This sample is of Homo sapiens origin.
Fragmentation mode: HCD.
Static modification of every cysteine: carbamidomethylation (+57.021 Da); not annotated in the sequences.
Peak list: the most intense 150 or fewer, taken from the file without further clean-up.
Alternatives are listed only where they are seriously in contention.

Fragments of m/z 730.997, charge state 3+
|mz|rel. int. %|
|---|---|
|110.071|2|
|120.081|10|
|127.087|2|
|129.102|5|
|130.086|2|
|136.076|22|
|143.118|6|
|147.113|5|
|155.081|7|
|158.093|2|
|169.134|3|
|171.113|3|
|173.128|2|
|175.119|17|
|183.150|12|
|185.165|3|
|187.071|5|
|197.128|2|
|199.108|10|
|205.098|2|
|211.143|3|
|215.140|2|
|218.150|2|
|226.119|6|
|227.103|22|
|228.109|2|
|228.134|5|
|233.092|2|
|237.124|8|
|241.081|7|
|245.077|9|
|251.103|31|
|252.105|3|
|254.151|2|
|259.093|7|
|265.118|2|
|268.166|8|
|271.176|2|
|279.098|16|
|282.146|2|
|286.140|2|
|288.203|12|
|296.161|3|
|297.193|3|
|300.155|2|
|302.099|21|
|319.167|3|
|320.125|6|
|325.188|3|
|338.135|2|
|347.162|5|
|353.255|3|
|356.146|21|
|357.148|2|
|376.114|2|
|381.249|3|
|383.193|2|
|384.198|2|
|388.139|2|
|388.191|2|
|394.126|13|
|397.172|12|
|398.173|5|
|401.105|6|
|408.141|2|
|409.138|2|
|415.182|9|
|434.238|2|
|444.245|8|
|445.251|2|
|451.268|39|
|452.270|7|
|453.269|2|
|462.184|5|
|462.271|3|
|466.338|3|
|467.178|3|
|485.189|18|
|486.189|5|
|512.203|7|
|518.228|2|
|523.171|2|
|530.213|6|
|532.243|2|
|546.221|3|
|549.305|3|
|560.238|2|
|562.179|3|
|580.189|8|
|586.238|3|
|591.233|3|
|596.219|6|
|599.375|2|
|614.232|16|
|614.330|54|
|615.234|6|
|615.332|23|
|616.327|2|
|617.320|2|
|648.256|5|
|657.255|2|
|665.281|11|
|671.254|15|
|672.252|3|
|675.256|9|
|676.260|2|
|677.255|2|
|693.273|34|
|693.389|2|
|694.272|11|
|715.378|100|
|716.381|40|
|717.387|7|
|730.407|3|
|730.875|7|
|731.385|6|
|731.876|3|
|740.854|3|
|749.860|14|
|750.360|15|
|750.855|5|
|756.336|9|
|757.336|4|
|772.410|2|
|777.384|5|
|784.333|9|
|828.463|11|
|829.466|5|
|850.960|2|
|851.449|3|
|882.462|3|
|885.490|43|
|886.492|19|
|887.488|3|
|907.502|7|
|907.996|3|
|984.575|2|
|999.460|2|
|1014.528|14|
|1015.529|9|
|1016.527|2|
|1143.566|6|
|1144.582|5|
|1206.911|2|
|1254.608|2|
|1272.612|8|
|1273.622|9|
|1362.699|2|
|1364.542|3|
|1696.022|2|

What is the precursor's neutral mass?
2189.969 Da, which is the difference m/z − 1.00728 multiplied by 3.

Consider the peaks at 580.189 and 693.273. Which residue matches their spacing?
Difference 113.084, in line with leucine or isoleucine (L/I) (residue mass 113.084).

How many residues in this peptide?
Number of residues: 18.

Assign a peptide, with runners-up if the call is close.
DYDEGLPEEEEGITYYIR - 0.99

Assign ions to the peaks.
715.378 = y5 | 614.330 = y4 | 885.490 = y7 | 716.381 = y5 isotope | 451.268 = y3 | 693.273 = b6 | 251.103 = a2 | 615.332 = y4 isotope | 227.103 = internal-PE | 136.076 = imm Y | 356.146 = internal-PEE | 302.099 = internal-DEG | 886.492 = y7 isotope | 485.189 = internal-PEEE | 175.119 = y1 | 279.098 = b2 | 614.232 = internal-PEEEE | 750.360 = y12++ isotope | 671.254 = internal-PEEEEG | 749.860 = y12++ | 1014.528 = y8 | 394.126 = b3 | 183.150 = internal-LP-CO | 288.203 = y2 | 665.281 = a6 | 828.463 = y6 | 694.272 = b6 isotope | 199.108 = internal-PE-CO | 1273.622 = y10 isotope | 245.077 = internal-DE | 1015.529 = y8 isotope | 415.182 = internal-DEGL | 237.124 = internal-TY-CO | 268.166 = internal-GLP | 580.189 = b5 | 1272.612 = y10 | 259.093 = internal-EE | 452.270 = y3 isotope | 241.081 = internal-EE-H2O | 717.387 = y5 2nd isotope | 1143.566 = y9 | 615.234 = internal-PEEEE isotope | 143.118 = internal-GL-CO | 829.466 = y6 isotope | 187.071 = internal-EG | 486.189 = internal-PEEE isotope | 171.113 = internal-GL | 252.105 = a2 isotope | 672.252 = internal-PEEEEG isotope | 887.488 = y7 2nd isotope | 211.143 = internal-LP | 740.854 = y12-H2O++ | 562.179 = b5-H2O | 1016.527 = y8 2nd isotope | 215.140 = internal-IT | 158.093 = y1-NH3 | 1254.608 = y10-H2O | 388.139 = internal-EEE | 408.141 = internal-YDE | 282.146 = internal-EGL-H2O | 265.118 = internal-TY | 376.114 = b3-H2O | 453.269 = y3 2nd isotope | 357.148 = internal-PEE isotope | 338.135 = internal-PEE-H2O | 300.155 = internal-EGL | 434.238 = y3-NH3 | 523.171 = b4 | 197.128 = internal-IT-H2O | 271.176 = y2-NH3

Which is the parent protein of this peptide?
Amyloid-beta A4 precursor protein-binding family A member 2 (APBA2, Q99767), residues 85 to 102.

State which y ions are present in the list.
y1, y2, y3, y4, y5, y6, y7, y8, y9, y10 and y12.

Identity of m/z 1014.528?
m/z 1014.528 is due to y8, that is, the last 8 residues (EGITYYIR), charge 1+.